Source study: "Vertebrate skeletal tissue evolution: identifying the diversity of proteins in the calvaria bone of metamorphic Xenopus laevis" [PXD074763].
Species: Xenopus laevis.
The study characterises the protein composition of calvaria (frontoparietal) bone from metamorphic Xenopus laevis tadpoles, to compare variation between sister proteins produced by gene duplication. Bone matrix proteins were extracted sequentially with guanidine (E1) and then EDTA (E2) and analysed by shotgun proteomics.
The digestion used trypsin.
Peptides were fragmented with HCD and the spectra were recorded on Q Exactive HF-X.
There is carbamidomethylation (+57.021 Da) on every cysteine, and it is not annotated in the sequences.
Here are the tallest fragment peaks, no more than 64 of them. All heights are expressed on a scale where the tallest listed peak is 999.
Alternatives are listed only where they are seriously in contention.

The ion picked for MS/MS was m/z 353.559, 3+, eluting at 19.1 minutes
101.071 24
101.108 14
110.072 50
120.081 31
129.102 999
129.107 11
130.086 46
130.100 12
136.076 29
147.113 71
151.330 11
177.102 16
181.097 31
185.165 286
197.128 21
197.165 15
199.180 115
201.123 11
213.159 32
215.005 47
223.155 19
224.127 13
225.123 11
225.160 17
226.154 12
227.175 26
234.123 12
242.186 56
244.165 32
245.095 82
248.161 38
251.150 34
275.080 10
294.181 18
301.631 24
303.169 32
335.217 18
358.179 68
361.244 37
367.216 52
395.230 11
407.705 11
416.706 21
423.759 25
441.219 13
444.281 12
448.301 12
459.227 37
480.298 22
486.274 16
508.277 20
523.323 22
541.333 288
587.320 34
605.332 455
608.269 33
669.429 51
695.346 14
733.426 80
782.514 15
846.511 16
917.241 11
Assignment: VILKPM(ox)ITK
Confidence: 0.99
Modifications: oxidation on M6 | Molecular formula: C49H91N11O12S | Calculated mass: 1057.6569 Da | Matched intensity: 75% | Bond coverage: 8 of 8 | Precursor neutral mass: 1057.655 Da | Stretches of unproven order: none
Fragment assignments: 101.108 -> imm(K) | 129.102 -> y1-H2O | 130.086 -> y1-NH3 | 147.113 -> y1 | 185.165 -> a2 | 213.159 -> b2 | 248.161 -> y2 | 303.169 -> y5++ | 335.217 -> y6-CH4SO++ | 358.179 -> int(PM(ox)I) | 361.244 -> y3 | 367.216 -> y6++ | 423.759 -> y7++ | 444.281 -> y4-CH4SO | 448.301 -> y8-CH4SO++ | 459.227 -> int(PM(ox)IT) | 480.298 -> y8++ | 486.274 -> int(LKPM(ox)) | 508.277 -> y4 | 541.333 -> y5-CH4SO | 587.320 -> y5-H2O | 605.332 -> y5 | 669.429 -> y6-CH4SO | 733.426 -> y6 | 782.514 -> y7-CH4SO | 846.511 -> y7